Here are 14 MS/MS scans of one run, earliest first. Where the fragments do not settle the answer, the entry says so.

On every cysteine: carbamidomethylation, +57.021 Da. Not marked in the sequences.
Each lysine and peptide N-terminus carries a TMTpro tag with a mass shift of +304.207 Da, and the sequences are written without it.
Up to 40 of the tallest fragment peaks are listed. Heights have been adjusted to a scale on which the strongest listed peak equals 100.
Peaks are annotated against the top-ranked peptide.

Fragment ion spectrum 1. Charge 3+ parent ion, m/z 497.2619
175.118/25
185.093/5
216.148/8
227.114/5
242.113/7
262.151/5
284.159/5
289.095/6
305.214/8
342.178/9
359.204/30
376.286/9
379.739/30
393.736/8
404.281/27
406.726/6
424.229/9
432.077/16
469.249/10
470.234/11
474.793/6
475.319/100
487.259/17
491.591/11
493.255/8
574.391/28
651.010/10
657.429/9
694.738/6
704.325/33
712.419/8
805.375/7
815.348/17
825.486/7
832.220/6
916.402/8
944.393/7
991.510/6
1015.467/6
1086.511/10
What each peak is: y1 +R (175.118); y2 +S (262.151); y3 +P (359.204); y4 +Q (487.259); y6 +GC (704.325); y7 +E(-h2o) (815.348); y8 +T (916.402); y9 +V (1015.467); y10 +A (1086.511); b1 +V (404.281); b2 +A (475.319); b3 +V (574.391); y3-NH3 (342.178); y4-H2O (469.249); y4-NH3 (470.234); b4-H2O (657.429); b6-H2O (825.486); a1 (376.286); p-NH3 3+ (491.591); internal PS (185.093); internal CQ (289.095); cleaved tag (305.214)
Call: VAVTE(-h2o)GCQPSR
Conf.: weak
Other possibilities: VAVT(-h2o)EGCQPSR [weak]
Too few site-determining ions to place the modification firmly.

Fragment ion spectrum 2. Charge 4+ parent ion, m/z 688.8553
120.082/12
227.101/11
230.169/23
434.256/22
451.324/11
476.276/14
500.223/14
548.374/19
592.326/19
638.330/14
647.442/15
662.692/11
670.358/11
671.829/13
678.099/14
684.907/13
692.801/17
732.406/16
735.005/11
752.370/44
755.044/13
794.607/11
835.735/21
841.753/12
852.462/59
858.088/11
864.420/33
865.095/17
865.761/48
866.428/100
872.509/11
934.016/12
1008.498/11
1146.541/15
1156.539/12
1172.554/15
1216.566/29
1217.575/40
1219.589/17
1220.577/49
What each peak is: y1 +K (451.324); y3 +PV (647.442); y6 2+ +ECK (684.907); y9 2+ +PTD(na) (852.462); b1 +E (434.256); b3 +GT (592.326); b4 +C (752.370); b8 (1146.541)
Call: EGTCPEAPTDECKPVK and a sodium ion in place of a proton (+21.982 Da), position not fixed by the fragments
Conf.: strong
Other possibilities: none close

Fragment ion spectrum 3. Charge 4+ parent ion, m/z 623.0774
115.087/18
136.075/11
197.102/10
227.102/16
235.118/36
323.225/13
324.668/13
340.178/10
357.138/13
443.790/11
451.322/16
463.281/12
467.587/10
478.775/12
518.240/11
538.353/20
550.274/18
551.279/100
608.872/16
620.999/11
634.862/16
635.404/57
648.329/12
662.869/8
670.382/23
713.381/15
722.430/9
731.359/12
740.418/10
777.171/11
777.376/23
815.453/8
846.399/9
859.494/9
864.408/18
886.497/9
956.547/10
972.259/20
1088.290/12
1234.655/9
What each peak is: y1 +K (451.322); y2 +S (538.353); y3 +P (635.404); y4 +S (722.430); y5 +H (859.494); y6 +P (956.547); y6 2+ (478.775); b2 +MD (551.279); b3 +P (648.329); b4 +E (777.376); b5 +S (864.408); y11-NH3 2+ (740.418); b5-H2O (846.399); internal PE (227.102); internal PH (235.118)
Call: MDPESERALQ(deam)APHSPSK
Conf.: weak
Other possibilities: MDPESERALQAPHSPSK with an M+1 precursor [very weak]
Deamidation and a 13C precursor both add about 1 Da.

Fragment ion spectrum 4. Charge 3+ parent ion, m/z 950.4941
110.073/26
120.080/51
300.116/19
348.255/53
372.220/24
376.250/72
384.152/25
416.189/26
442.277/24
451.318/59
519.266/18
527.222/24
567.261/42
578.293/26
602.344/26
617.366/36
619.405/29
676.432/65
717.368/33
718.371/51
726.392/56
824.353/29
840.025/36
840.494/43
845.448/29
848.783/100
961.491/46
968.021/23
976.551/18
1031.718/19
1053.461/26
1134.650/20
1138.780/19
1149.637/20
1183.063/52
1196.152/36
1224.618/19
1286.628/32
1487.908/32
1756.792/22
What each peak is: y1 +K (451.318); y3 +PA (619.405); y4 +G (676.432); y6 +HY (976.551); b1 +A (376.250); b3 +PE (602.344); b4 +D (717.368); b6 +AG (845.448); b10 (1224.618); a1 (348.255); imm H (110.073); b4 iso1 (718.371)
Call: APEDAGPQPGSYEIRHYGPAK with an M+1 precursor
Conf.: weak
Other possibilities: APEDAGPQ(deam)PGSYEIRHYGPAK [very weak]
Deamidation and a 13C precursor both add about 1 Da.

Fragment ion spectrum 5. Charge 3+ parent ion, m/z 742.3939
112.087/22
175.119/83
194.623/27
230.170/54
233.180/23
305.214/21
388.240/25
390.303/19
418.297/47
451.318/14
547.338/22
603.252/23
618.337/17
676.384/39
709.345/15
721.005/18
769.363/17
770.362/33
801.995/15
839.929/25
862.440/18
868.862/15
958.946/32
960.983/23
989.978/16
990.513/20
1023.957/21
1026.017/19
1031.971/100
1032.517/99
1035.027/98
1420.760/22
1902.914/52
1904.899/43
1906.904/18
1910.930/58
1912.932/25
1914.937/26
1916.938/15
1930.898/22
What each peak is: y1 +R (175.119); y5 (603.252); y8 2+ +SLK (618.337); y10 +GQ (1420.760); y12 2+ +EE (839.929); b1 +L (418.297); b2 +E (547.338); b3 +E (676.384); b5 +EG (862.440); b6 +Q (990.513); b13 2+ (1026.017); a1 (390.303); imm R-NH3 (112.087); cleaved tag (305.214)
Call: LEEEGQSLKD(-h2o)EMAR
Conf.: weak
Other possibilities: LEEEGQSLKDE(-h2o)MAR [very weak]; LEEEGQS(-h2o)LKDEMAR [very weak]
Too few site-determining ions to place the modification firmly.

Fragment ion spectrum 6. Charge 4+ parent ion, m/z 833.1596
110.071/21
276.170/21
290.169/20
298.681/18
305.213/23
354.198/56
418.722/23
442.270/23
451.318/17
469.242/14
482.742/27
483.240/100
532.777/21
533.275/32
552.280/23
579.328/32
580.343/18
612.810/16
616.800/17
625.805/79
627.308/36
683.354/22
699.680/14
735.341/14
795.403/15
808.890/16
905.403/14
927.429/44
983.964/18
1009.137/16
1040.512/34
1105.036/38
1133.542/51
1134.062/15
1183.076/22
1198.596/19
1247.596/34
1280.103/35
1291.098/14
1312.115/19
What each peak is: -
Call: unassigned

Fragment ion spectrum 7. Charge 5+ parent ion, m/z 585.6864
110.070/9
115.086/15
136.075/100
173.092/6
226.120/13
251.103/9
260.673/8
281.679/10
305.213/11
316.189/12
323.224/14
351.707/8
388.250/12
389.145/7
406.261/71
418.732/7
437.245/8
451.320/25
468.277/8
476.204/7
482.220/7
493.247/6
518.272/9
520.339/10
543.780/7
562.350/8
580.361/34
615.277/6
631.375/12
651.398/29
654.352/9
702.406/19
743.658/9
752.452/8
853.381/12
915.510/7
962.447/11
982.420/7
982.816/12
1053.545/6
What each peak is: y1 +K (451.320); y2 +E (580.361); y3 +A (651.398); y4 +T (752.452); y5 +Y (915.510); b1 +T (406.261); b3 +PQ (631.375); b4 +A (702.406); b7 +STY (1053.545); y2-H2O (562.350); y2-H2O 2+ (281.679); internal TA (173.092); internal PQ (226.120); internal YS (251.103); imm Y (136.075); cleaved tag (305.213)
Call: TPQASTYSYETSDLCYTAEK with an M+1 precursor
Conf.: strong
Other possibilities: none close

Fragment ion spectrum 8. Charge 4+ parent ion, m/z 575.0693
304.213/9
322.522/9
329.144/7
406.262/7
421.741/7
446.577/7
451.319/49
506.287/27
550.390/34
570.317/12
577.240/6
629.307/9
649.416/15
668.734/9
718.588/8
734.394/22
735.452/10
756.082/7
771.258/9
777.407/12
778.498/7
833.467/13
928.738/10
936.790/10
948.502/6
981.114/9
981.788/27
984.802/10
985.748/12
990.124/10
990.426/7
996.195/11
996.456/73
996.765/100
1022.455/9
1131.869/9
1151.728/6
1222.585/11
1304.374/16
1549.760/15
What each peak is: y1 +K (451.319); y2 +V (550.390); y4 +EV (778.498); b2 +SN (506.287); b4 +ID (734.394); b5 +V (833.467); p-H2O 4+ (570.317); internal DVN (329.144)
Call: SNIDVNINSQEEVVK with an M+1 precursor
Conf.: moderate
Other possibilities: SNIDVN(deam)INSQEEVVK [very weak]
Deamidation and a 13C precursor both add about 1 Da.

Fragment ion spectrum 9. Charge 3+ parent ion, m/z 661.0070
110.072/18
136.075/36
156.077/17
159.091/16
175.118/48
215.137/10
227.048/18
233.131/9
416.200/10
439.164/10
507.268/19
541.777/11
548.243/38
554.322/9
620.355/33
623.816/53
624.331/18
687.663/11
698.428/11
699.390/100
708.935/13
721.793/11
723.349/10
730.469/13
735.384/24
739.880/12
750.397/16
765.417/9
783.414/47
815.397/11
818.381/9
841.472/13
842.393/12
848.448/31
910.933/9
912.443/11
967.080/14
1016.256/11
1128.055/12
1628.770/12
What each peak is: y1 +R (175.118); y6 (699.390); y10 2+ (623.816); b3 +LSD (620.355); b4 +D (735.384); b10 2+ (739.880); y9-NH3 2+ (541.777); internal DFRE (548.243); imm W (159.091)
Call: LSDDFREDPVAWAR
Conf.: moderate
Other possibilities: none close

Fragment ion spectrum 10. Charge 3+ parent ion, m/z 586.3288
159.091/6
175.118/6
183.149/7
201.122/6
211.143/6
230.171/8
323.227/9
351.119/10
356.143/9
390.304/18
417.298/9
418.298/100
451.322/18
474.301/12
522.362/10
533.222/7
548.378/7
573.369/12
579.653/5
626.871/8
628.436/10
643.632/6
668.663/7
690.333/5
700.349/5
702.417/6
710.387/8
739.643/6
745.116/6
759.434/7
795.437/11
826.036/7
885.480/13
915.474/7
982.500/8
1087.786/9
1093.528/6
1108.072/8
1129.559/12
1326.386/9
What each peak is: y1 +R (175.118); y4 +VLS (474.301); y5 +V (573.369); y6 +E (702.417); y7 +G (759.434); y9 +GS(-h2o) (885.480); y11 +ED (1129.559); b1 +I (418.298); b3 +PI (628.436); y10-H2O (982.500); a1 (390.304); internal PI-CO (183.149); internal LS (201.122); internal PI (211.143)
Call: IPIEDGS(-h2o)GEVVLSR
Conf.: moderate
Other possibilities: none close

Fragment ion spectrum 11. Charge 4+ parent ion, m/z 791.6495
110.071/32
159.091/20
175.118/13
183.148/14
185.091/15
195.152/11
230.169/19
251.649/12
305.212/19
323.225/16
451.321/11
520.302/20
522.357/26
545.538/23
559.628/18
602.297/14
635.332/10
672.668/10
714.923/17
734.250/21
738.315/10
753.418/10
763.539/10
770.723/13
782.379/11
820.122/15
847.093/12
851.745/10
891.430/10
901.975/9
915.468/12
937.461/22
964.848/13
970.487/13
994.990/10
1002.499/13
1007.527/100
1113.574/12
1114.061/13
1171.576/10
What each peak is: y1 +R (175.118); y13 2+ (714.923); y16 2+ +CVD (901.975); y18 2+ +PN (1007.527); y20 2+ +PD (1113.574); b2 +SQ (520.302); b6 (937.461); cleaved tag (305.212)
Call: SQQSSDPDPNCVDRPVEGYLAVAVVR with an M+1 precursor
Conf.: weak
Other possibilities: none close

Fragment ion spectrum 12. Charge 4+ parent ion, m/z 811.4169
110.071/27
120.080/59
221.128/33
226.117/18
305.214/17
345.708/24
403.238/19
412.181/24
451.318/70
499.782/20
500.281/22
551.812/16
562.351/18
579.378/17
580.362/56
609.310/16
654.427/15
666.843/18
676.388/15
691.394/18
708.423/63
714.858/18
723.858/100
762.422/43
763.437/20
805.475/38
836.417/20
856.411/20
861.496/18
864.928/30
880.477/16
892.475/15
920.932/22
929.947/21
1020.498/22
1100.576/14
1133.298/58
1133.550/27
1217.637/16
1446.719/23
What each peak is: y1 +K (451.318); y2 +E (580.362); y3 +Q (708.423); b3 +VLH (654.427); b7 2+ (551.812); b8 +D (1217.637); b9 2+ +D (666.843); b10 +N (1446.719); b10 2+ (723.858); b12 2+ +PQ (836.417); b13 2+ +G (864.928); y2-H2O (562.351); y3-NH3 (691.394); y3-H2O 2+ (345.708); b10-H2O 2+ (714.858); b13-NH3 2+ (856.411); b14-NH3 2+ (920.932); b16-H2O 2+ (1020.498); internal PQ (226.117); internal PQGE (412.181); imm H (110.071); imm F (120.080); cleaved tag (305.214)
Call: VLHYGDLDDNPQGEVTFESLQEK with an M+1 precursor
Conf.: strong
Other possibilities: none close

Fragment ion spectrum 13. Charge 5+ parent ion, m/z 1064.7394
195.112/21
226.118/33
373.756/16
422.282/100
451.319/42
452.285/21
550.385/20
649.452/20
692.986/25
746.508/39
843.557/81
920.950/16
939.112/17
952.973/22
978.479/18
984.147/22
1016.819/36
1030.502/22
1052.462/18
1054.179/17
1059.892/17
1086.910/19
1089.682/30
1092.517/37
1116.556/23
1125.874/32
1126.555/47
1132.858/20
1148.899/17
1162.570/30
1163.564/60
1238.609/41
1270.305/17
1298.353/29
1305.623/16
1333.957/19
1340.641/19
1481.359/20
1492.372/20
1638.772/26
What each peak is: y1 +K (451.319); y2 +V (550.385); y3 +V (649.452); y4 +P (746.508); y4 2+ (373.756); y5 +P (843.557); y5 2+ (422.282); b15 2+ (1162.570); b23 3+ (1054.179); b24 3+ +D (1092.517); b34 3+ (1492.372); internal LPQI (452.285)
Call: QDMGEEAEEEPQKVN(deam)GEVSHVDIDVLPQIICCSEPPVVK with an M+2 precursor
Conf.: weak
Other possibilities: none close

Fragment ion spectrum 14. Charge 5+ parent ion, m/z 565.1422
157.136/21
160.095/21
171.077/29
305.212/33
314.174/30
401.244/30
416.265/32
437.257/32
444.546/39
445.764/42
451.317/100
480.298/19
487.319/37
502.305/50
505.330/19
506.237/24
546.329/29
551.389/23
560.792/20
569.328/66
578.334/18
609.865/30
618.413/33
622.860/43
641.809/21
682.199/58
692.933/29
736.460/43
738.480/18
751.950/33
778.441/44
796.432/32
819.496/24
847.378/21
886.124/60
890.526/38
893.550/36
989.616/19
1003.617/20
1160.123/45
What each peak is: y1 +K (451.317); y3 +WV (736.460); b2 +LS (505.330); b3 +L (618.413); b5 +SN (819.496); b6 +A (890.526); b7 +I (1003.617); y7-NH3 2+ (609.865); b2-H2O (487.319); cleaved tag (305.212)
Call: LSLSNAISTALPLTQ(deam)LRWVK with an M+1 precursor
Conf.: moderate
Other possibilities: LSLSNAISTALPLTQLRWVK with an M+2 precursor [very weak]
Deamidation and a 13C precursor both add about 1 Da.

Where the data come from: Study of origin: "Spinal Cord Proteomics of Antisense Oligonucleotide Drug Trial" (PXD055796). Sample from Homo sapiens. Sample conditions: run type: fraction series; material: spinal cord tissue; extract: high-pH reversed-phase peptide fraction; fraction: 62. enzyme=trypsin. Spectra were recorded on Orbitrap Astral using HCD fragmentation.